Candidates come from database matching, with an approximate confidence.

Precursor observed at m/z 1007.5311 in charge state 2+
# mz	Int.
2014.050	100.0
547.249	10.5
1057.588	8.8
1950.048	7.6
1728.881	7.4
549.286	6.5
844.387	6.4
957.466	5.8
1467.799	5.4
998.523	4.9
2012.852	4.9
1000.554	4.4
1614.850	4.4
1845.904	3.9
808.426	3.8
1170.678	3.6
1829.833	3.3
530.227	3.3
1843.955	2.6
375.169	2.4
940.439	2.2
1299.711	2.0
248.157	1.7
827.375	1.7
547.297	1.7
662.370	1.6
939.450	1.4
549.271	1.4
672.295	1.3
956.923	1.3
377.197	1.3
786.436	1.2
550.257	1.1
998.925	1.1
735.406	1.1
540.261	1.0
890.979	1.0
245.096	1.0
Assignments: 248.157: y2, 377.197: y3, 549.286: y5, 662.370: y6, 1000.554: y9, 1057.588: y10, 1170.678: y11, 1299.711: y12, 1467.799: y14, 1614.850: y15, 1728.881: y16, 547.249: b5, 844.387: b8, 957.466: b9, 530.227: b5-NH3, 939.450: b9-H2O, 940.439: b9-NH3, 998.523: prec-H2O++, 2014.050: prec, 375.169: INM(ox) internal
Possible peptides: {"TAINM(ox)PAELGPQIITAETK": 0.99}
Modifications: oxidation on M5; Formula: C87H148N22O30S; Precursor error: +1.2 ppm; Explained intensity: 82%; Order taken from the database: T1-I3, P6-A7, P11-I13, T15-A16, T18-K19

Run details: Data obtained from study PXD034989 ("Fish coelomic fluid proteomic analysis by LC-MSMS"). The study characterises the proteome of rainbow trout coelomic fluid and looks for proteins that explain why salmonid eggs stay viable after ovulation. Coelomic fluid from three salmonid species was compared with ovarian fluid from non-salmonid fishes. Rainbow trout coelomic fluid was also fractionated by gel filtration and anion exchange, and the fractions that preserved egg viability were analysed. For digestion, trypsin was used. What were the spectra measured on? timsTOF Pro.